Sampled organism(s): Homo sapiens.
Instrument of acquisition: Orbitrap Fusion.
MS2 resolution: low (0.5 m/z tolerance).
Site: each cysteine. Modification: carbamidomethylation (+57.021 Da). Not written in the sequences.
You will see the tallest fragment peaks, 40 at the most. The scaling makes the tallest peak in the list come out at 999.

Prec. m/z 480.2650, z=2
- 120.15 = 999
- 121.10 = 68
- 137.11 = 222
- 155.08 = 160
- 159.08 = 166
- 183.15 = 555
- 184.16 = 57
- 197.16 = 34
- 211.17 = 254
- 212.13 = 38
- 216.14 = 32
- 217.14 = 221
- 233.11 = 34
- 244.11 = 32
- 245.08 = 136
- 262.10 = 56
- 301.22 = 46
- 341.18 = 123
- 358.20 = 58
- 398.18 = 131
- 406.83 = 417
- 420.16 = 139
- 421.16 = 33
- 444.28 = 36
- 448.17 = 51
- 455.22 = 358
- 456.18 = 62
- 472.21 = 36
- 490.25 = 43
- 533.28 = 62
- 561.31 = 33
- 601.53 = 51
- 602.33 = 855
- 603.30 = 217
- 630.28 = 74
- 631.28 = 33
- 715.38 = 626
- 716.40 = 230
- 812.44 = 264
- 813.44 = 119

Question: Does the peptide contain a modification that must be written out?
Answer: Yes. Modification list: a heavy SILAC label on K8.

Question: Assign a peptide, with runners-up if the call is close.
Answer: {"FPLFGGWK(+8)": "99%"}

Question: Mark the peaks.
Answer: 602.33 [y5], 715.38 [y6], 406.83 [y7^2], 455.22 [y4], 812.44 [y7], 716.40 [y6 M+1], 137.11 [y1-18], 217.14 [a2], 603.30 [y5 M+1], 159.08 [immonium W], 155.08 [y1], 245.08 [b2], 398.18 [y3], 341.18 [y2], 813.44 [y7 M+1], 456.18 [y4 M+1], 358.20 [b3]

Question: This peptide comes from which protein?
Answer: Dolichyl-diphosphooligosaccharide--protein glycosyltransferase subunit 1 (RPN1, P04843), residues 320 to 327.